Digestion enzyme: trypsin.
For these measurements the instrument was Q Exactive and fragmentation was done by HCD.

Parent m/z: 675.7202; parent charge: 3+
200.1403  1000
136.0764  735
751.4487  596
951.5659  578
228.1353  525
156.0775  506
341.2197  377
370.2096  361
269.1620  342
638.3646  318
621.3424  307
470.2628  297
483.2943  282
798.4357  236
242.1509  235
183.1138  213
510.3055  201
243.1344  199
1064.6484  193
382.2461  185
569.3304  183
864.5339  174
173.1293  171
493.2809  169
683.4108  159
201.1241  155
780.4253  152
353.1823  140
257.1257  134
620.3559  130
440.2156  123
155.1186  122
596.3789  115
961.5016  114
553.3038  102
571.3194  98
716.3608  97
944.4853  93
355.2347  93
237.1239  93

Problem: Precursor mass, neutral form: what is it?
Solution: The expression (m/z − 1.00728) × 3 evaluates to 2024.139 Da.

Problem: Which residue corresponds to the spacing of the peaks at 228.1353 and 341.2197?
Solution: Spacing 113.0844 -> leucine or isoleucine (L/I), residue mass 113.0841.

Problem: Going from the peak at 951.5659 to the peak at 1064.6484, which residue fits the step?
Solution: That is a gap of 113.0825, so it matches leucine or isoleucine (L/I) (residue mass 113.0841).

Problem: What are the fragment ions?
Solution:
- 156.0775: y1 +H
- 269.1620: y2 +I
- 382.2461: y3 +I
- 510.3055: y4 +Q
- 638.3646: y5 +Q
- 751.4487: y6 +L
- 864.5339: y7 +I
- 951.5659: y8 +S
- 1064.6484: y9 +I
- 228.1353: b2 +NL
- 341.2197: b3 +L
- 470.2628: b4 +E
- 569.3304: b5 +V
- 798.4357: b7 +QT
- 961.5016: b8 +Y
- 493.2809: y4-NH3
- 621.3424: y5-NH3
- 780.4253: b7-H2O
- 200.1403: a2
- 173.1293: internal-IS-CO
- 183.1138: internal-IS-H2O
- 201.1241: internal-IS
- 242.1509: internal-LQ
- 243.1344: internal-LE
- 257.1257: internal-QQ
- 355.2347: internal-ILQ
- 370.2096: internal-LQQ
- 483.2943: internal-ILQQ
- 136.0764: immonium Y

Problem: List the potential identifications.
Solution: NLLEVQTYISILQQIIH
Match confidence: 0.99

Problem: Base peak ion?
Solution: The ion a2 accounts for m/z 200.1403: the first 2 residues (NL), charge 1+, minus CO.

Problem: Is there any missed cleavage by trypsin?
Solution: No, none.

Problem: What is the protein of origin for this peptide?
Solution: Filensin (BFSP1, Q12934), residues 179 to 195.

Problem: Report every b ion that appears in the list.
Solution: b2, b3, b4, b5, b7 and b8.